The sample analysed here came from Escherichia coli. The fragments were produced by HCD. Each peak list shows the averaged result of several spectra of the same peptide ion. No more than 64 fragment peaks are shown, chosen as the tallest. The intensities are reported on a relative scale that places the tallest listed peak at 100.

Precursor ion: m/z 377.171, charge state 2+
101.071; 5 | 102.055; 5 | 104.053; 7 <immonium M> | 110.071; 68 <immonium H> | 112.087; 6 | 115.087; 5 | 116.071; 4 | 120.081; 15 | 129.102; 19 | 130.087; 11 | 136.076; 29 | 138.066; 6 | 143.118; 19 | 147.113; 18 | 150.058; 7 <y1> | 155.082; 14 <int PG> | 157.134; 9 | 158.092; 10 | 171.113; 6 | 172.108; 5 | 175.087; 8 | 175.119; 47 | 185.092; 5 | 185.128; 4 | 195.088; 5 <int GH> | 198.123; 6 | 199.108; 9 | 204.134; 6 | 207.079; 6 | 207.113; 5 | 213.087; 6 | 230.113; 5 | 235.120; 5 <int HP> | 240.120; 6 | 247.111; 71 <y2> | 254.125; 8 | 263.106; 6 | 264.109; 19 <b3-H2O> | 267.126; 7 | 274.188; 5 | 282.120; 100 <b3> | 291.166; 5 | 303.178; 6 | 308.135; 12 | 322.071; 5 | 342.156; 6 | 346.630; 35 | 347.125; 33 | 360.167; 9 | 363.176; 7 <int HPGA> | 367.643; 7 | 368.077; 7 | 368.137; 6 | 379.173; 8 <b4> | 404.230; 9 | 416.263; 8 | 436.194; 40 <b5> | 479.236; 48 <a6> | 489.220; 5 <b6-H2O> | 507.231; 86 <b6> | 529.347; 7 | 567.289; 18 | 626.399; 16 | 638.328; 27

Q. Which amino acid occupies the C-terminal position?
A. That is methionine (M).

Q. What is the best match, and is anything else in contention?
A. SGHPGAPM - near certain

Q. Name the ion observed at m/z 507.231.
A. It is b6 at m/z 507.231: the first 6 residues (SGHPGA), charge 1+.

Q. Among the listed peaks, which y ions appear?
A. y1 and y2.